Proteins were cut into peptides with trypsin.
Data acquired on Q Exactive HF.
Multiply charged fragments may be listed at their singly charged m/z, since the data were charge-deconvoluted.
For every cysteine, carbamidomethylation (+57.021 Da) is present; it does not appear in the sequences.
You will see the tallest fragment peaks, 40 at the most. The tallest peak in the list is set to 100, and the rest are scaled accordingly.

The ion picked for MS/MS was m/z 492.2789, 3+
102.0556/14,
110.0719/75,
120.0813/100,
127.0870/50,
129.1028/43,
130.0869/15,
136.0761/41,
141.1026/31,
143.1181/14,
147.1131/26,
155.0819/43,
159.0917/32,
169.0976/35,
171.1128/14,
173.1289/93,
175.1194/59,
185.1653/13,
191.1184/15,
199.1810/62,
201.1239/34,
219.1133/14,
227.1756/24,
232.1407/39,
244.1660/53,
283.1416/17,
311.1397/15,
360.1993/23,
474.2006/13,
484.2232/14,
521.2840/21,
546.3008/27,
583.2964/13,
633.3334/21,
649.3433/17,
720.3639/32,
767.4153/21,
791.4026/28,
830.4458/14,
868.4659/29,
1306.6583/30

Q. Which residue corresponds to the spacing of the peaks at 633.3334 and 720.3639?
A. The step is 87.0305; serine (S) has residue mass 87.0320 and matches it.

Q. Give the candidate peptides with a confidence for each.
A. TVIGTVLASSSVANR, probability 99%

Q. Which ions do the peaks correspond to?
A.
| m/z | ion |
|---|---|
| 173.1289 | a2 |
| 175.1194 | y1 |
| 201.1239 | b2 |
| 360.1993 | y3 |
| 546.3008 | y5 |
| 633.3334 | y6 |
| 720.3639 | y7 |
| 791.4026 | y8 |

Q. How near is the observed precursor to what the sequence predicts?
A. Taking 492.2790 as the calculated m/z, the error equals -0.2 ppm.

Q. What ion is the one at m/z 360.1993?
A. What appears at m/z 360.1993 is y3, namely the last 3 residues (ANR), charge 1+.

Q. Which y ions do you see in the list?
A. y1, y3, y5, y6, y7 and y8.

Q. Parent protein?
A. D-alanyl-D-alanine carboxypeptidase (SRIMR7_00835, A0ABY3YSP0), residues 292 to 306.